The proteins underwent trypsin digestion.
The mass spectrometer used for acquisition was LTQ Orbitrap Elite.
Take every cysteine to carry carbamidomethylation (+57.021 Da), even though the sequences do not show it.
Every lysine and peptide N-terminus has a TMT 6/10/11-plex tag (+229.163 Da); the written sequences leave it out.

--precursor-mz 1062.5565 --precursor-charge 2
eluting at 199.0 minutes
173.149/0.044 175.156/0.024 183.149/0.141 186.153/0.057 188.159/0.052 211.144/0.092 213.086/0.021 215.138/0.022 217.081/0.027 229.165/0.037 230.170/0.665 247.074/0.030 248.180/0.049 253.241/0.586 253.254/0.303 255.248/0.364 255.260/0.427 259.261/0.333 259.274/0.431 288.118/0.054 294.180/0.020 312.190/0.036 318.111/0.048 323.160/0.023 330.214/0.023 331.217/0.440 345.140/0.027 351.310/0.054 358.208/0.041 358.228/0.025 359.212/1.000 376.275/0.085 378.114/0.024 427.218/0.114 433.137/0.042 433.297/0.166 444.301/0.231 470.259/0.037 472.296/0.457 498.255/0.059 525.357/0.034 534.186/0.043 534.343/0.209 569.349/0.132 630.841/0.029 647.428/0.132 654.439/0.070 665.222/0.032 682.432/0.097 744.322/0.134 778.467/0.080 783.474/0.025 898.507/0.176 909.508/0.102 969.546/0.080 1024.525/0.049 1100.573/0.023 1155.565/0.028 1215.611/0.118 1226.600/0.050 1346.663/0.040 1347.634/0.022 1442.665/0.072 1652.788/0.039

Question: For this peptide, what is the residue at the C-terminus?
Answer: Lysine, symbol K.

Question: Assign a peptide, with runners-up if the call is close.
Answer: {"ELPITDAMDMMLTGK": "near certain"}

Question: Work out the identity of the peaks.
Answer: 376.275 -> y1, 433.297 -> y2, 534.343 -> y3, 647.428 -> y4, 778.467 -> y5, 909.508 -> y6, 1024.525 -> y7, 1155.565 -> y8, 1226.600 -> y9, 359.212 -> b1, 472.296 -> b2, 569.349 -> b3, 682.432 -> b4, 783.474 -> b5, 898.507 -> b6, 969.546 -> b7, 1100.573 -> b8, 1215.611 -> b9, 331.217 -> a1, 444.301 -> a2, 654.439 -> a4, 183.149 -> int. LP-CO, 211.144 -> int. LP, 215.138 -> int. IT, 217.081 -> int. TD, 247.074 -> int. MD, 288.118 -> int. TDA, 294.180 -> int. PIT-H2O, 312.190 -> int. PIT, 318.111 -> int. DAM, 378.114 -> int. MDM, 427.218 -> int. PITD, 433.137 -> int. DAMD, 498.255 -> int. PITDA, 230.170 -> intact tag

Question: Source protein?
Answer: Trifunctional enzyme subunit alpha, mitochondrial (MGAL_10B033388, A0A8B6CMG1), residues 190 to 204.

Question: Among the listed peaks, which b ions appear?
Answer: b1, b2, b3, b4, b5, b6, b7, b8 and b9.

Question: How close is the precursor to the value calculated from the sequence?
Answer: The calculated m/z equals 1062.5614; accordingly, the error equals -4.6 ppm.

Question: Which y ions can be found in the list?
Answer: y1, y2, y3, y4, y5, y6, y7, y8 and y9.